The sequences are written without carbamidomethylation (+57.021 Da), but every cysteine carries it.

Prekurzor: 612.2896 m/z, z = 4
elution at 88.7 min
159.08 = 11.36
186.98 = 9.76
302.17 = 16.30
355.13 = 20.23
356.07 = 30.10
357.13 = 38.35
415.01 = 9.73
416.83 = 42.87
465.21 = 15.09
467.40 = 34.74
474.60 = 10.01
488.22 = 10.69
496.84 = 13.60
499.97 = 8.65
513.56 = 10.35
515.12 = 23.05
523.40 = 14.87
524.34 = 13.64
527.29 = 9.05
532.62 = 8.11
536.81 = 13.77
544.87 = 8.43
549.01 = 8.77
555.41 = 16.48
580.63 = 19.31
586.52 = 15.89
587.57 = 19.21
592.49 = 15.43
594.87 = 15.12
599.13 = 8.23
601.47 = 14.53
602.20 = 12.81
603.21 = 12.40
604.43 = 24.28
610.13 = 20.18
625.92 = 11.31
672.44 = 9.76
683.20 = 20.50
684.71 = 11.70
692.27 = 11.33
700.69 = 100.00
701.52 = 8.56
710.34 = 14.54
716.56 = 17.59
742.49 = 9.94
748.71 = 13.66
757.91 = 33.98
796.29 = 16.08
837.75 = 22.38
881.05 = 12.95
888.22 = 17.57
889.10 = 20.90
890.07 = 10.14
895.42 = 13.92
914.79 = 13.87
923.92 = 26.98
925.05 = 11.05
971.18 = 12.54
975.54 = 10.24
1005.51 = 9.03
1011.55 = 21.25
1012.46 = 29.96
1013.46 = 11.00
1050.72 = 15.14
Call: DADWLATCNPEVVLHDDGYKK
Estimated confidence: near certain
Mods: only the fixed ones; Molecular formula: C107H160N28O36S; Precursor error: +0.9 ppm; Bond coverage: 8 of 20; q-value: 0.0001; Source protein: Chromodomain-helicase-DNA-binding protein 6 (CHD6, Q8TD26); Taxon: Homo sapiens; Measured neutral mass: 2445.129 Da
Peak annotations: W immonium 159.08 | b2 186.98 | b3 302.17 | y12^3+ or b8^2+ 467.40 | b4 488.22 | y10^2+ 587.57 | y5 or y16-18^3+ 610.13 | b6 672.44 | y12^2+ 700.69 | y14^2+ 837.75 | y15^2+ 888.22 | y8 975.54

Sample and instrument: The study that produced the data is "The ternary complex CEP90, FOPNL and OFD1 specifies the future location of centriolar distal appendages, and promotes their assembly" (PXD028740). Derived from Homo sapiens. Recorded for this sample: strain: HEK293 Flp-In T-REx; material: centrosome-nucleus complexes; extract: streptavidin pull-down (BioID). Protein digestion was performed with trypsin. Instrument: Orbitrap Fusion, CID. Fragments were measured at unit resolution, so match them within 0.5 m/z.